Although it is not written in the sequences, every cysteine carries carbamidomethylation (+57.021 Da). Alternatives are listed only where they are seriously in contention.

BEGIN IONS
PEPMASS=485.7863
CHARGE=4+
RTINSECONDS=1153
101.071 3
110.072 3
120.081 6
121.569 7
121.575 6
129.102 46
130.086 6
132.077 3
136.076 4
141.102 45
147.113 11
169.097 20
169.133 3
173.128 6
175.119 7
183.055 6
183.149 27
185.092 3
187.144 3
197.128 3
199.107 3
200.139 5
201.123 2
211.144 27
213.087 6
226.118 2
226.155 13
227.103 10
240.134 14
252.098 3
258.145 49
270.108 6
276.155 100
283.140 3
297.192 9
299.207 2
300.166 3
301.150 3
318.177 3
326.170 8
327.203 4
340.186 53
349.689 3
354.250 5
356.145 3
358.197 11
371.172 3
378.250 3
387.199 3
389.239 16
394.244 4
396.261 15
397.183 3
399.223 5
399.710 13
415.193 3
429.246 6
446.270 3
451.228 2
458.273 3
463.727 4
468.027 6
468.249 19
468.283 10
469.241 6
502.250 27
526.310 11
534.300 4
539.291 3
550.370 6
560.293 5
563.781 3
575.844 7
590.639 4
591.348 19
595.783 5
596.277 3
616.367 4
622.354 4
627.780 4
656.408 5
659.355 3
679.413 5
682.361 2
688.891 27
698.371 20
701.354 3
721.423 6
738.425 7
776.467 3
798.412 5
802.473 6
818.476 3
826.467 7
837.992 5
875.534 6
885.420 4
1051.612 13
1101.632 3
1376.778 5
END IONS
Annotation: y1-H2O 129.102, y1-NH3 130.086, a2 141.102, y1 147.113, b2 169.097, VP-CO internal 169.133, VP internal 197.128, PE-CO internal 199.107, AK internal 200.139, PK internal 226.155, PE internal 227.103, y2-H2O 258.145, y2 276.155, PAK internal 297.192, AKV internal 299.207, VPE internal 326.170, y6++ 349.689, PKK internal 354.250, PEE internal 356.145, PPAK internal 394.244, PAKV internal 396.261, y17++++ 468.027, y4 502.250, y9++ 526.310, PKKPV internal 550.370, y10++ 575.844, y16+++ 591.348, PAKVPE internal 622.354, PEVPKK internal 679.413, y12++ 688.891, y6 698.371, y13++ 738.425, y14++ 802.473, y7 826.467, y15++ 837.992, y9 1051.612, y12 1376.778
Assignment: APPAKVPEVPKKPVPEEK (0.99)
PTMs: none | Chemical formula: C90H150N22O25 | Monoisotopic mass: 1939.1142 Da | Matched intensity: 57% | Bonds covered: 13 of 17 | Protein: Isoform 5 of Titin (TTN, Q8WZ42-5) | Position in protein: 10472-10489 | Protein's organism: Homo sapiens | Precursor neutral mass: 1939.116 Da

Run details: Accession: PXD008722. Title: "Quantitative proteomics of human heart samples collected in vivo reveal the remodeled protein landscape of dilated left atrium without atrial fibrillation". Organism(s): Homo sapiens. Recorded for this sample: material: right atrium biopsy; clinical group: mitral valve regurgitation; fraction: 7. Protease used: trypsin. Setup: Q Exactive, HCD.